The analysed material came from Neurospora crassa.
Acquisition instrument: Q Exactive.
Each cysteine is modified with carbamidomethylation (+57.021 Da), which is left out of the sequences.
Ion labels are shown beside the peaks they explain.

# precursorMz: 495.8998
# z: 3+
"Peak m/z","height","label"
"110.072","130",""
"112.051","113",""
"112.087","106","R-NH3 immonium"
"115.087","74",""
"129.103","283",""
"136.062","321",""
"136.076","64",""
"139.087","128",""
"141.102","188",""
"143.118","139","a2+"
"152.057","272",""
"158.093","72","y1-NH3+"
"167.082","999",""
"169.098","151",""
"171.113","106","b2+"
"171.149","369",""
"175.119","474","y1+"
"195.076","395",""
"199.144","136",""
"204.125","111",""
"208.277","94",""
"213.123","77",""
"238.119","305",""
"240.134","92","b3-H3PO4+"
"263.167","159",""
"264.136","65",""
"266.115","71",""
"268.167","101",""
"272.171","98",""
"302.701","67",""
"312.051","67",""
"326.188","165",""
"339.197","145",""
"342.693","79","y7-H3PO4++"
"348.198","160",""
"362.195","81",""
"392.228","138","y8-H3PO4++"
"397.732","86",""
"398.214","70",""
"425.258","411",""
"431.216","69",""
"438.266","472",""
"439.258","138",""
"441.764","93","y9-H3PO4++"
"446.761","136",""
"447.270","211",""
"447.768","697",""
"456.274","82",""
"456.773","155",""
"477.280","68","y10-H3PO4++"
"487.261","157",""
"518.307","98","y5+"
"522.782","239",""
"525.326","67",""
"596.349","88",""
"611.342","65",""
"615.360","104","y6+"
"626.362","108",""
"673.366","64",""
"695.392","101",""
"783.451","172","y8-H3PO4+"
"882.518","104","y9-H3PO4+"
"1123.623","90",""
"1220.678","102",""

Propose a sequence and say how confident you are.
1. VAS[Phospho]PAVVS[Phospho]PGTGKR - almost certain, 99%

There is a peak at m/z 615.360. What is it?
The peak at m/z 615.360 is y6+: the last 6 residues (PGTGKR), charge 1+.